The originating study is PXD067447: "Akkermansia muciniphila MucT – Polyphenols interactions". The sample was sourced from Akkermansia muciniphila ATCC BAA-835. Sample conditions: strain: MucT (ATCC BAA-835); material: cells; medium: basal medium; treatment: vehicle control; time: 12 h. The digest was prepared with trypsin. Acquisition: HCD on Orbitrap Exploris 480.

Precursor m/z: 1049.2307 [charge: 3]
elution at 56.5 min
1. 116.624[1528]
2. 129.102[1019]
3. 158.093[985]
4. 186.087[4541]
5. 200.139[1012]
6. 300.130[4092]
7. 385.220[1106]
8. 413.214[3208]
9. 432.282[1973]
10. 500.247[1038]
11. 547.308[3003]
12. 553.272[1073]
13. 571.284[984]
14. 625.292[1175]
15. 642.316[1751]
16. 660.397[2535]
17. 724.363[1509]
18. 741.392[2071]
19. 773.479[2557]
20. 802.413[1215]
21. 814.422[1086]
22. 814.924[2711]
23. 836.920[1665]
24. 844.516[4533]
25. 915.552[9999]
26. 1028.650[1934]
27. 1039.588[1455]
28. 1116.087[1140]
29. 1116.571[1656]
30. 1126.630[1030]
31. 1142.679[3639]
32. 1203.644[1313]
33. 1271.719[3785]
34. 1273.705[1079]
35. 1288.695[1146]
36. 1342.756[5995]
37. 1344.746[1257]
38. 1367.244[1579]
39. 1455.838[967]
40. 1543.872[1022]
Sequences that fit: {"NANISAAVGKLSFSNESIAENIAALIDSVVK": 0.99}
Mods: none
Formula: C137H229N37O47
Bond coverage: 22 of 30
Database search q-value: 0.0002
Protein's organism: Akkermansia muciniphila
Observed mass: 3144.670 Da
Order taken from the database: N1-A2, G9-L11, S14-E16, S28-K31
Identified fragments:
* 432.282 = y4
* 547.308 = y5
* 660.397 = y6
* 773.479 = y7
* 844.516 = y8
* 915.552 = y9
* 1028.650 = y10
* 1142.679 = y11
* 1271.719 = y12
* 1342.756 = y13
* 1455.838 = y14
* 1367.244 = y27++
* 186.087 = b2
* 300.130 = b3
* 413.214 = b4
* 500.247 = b5
* 571.284 = b6
* 642.316 = b7
* 741.392 = b8
* 1039.588 = b11
* 1126.630 = b12
* 1273.705 = b13
* 802.413 = b16++
* 129.102 = y1-H2O
* 553.272 = b6-H2O
* 625.292 = b7-NH3
* 724.363 = b8-NH3
* 836.920 = b17-H2O++
* 158.093 = a2
* 385.220 = a4